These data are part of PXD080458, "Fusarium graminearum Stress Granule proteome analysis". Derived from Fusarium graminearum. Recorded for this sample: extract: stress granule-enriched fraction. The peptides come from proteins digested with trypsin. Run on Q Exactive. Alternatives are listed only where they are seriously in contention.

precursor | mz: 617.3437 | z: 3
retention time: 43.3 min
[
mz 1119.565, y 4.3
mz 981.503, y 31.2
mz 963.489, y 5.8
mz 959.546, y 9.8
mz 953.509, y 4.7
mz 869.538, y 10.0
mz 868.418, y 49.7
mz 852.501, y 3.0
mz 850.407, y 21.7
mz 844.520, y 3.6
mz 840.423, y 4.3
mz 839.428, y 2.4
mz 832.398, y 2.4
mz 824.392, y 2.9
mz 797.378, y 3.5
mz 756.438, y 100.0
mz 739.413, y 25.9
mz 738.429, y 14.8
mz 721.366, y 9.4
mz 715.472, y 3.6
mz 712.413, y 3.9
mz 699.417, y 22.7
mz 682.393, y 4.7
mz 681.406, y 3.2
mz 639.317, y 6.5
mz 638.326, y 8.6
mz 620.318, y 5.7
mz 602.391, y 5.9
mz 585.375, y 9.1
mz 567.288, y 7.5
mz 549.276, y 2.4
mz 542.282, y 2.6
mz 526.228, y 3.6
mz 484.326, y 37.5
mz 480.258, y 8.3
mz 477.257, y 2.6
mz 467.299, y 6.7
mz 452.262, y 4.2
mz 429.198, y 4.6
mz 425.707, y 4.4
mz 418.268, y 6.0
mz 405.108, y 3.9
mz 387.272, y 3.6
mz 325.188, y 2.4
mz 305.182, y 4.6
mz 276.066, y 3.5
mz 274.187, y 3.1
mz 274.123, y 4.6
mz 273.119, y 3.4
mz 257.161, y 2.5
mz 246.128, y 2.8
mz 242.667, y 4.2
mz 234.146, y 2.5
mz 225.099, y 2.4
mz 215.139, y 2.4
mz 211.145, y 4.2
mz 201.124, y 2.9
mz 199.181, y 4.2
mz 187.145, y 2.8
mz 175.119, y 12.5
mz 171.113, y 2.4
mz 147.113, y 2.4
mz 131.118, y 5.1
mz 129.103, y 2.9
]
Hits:
- AATVHSATELIGNTPLVR - 99%
Elemental formula: C80H136N24O26
Theoretical neutral mass: 1849.0058 Da
Precursor mass error: +1.9 ppm
Explained intensity: 79%
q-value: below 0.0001
Species: Gibberella zeae
Precursor neutral mass: 1849.009 Da
Residues whose order the peaks leave open: A1-H5, T8-E9
Assigned peaks: internal-IG at 171.113, y1 at 175.119, internal-TV at 201.124, internal-PL at 211.145, internal-HS at 225.099, y4^2+ at 242.667, y2-17 at 257.161, internal-GNT at 273.119, y2 at 274.187, b4-18 at 325.188, y3 at 387.272, b9-18^2+ at 425.707, a5 at 452.262, y4-17 at 467.299, b5 at 480.258, y4 at 484.326, b6-18 at 549.276, b6 at 567.288, y5 at 585.375, b7-18 at 620.318, b7 at 638.326, y6-18 at 681.406, y6-17 at 682.393, y6 at 699.417, b8-18 at 721.366, y7-18 at 738.429, y7-17 at 739.413, y7 at 756.438, a9 at 840.423, b9-18 at 850.407, y8-17 at 852.501, b9 at 868.418, a10 at 953.509, b10-18 at 963.489, b10 at 981.503